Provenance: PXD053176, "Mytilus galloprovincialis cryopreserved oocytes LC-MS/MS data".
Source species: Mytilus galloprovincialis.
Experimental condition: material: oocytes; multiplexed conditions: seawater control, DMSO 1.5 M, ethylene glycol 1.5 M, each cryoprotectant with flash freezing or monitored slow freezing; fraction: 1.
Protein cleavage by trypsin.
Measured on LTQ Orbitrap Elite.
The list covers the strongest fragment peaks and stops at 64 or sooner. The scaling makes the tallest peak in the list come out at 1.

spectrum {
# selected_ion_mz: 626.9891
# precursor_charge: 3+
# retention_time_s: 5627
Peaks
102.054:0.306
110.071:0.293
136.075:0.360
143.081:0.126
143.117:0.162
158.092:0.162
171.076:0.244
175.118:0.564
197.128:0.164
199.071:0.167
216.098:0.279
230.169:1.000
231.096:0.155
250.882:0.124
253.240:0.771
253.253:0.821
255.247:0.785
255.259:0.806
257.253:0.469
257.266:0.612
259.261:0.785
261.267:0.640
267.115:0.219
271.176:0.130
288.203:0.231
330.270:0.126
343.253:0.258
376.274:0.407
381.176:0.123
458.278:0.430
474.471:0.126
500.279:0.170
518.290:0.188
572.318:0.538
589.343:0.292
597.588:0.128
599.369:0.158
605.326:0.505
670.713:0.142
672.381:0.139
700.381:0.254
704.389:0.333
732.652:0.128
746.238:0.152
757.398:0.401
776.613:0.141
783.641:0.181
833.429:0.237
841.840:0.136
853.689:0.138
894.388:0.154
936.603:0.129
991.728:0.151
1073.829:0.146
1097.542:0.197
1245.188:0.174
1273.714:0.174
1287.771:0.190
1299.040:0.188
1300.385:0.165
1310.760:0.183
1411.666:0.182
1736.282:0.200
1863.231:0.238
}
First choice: [+229.1629]-IDNQGTSTEVSTELR
Match probability: 99%
PTMs: a TMT 6/10/11-plex tag on the N-terminus
Elemental formula: C74[13C]4H132N21[15N]O31
Calculated mass: 1877.9533 Da
Precursor error: -4.2 ppm
Share of listed intensity explained: 31%
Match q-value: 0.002
Protein match: VWFD domain-containing protein (MGAL_10B092382A, A0A8B6HNF8)
Position in protein: 1180-1194
Order not shown by the fragments: T6-T8, T12-E13
Identified fragments: imm(E) = 102.054, y1-17 = 158.092, y1 = 175.118, whole tag = 230.169, y2-17 = 271.176, y2 = 288.203, b1 = 343.253, b2 = 458.278, y4-18 = 500.279, y4 = 518.290, b3 = 572.318, y5 = 605.326, a4 = 672.381, b4 = 700.381, y6 = 704.389, b5 = 757.398, y7 = 833.429